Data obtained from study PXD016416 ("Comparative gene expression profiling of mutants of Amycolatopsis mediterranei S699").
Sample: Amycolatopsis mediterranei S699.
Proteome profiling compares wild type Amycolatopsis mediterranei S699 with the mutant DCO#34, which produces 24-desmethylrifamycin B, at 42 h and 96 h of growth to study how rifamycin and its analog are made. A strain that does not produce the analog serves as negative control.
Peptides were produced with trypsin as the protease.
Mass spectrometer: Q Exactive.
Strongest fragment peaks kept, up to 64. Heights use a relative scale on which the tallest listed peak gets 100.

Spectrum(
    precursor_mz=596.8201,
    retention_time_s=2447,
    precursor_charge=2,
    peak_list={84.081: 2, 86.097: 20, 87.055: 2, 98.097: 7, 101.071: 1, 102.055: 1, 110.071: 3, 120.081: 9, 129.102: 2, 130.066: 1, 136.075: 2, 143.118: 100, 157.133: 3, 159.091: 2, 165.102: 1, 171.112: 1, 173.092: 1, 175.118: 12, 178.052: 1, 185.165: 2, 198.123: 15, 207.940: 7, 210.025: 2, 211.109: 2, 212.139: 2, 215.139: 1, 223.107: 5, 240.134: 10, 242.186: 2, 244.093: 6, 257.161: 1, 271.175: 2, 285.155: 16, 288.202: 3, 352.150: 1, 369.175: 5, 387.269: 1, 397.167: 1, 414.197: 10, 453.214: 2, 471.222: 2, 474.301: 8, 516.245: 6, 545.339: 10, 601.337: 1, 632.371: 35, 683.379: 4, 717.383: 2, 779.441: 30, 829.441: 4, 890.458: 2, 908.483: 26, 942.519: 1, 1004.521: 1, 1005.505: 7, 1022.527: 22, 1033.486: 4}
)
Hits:
1. [Carbamidomethyl]-LNEFSASVLR (0.80)
Measured neutral mass: 1191.626 Da
Ions assigned:
- 143.12: a1
- 632.37: y6
- 779.44: y7
- 908.48: y8
- 1022.53: y9
- 86.10: L/I immonium
- 285.16: b2
- 175.12: y1
- 414.20: b3
- 545.34: y5
- 120.08: F immonium
- 474.30: y4
- 1005.51: y9-NH3
- 244.09: internal NE
- 288.20: y2
- 271.18: y2-NH3
- 87.06: N immonium
- 397.17: b3-NH3
- 1004.52: y9-H2O
- 387.27: y3
- 257.16: a2
- 171.11: b1
- 102.06: E immonium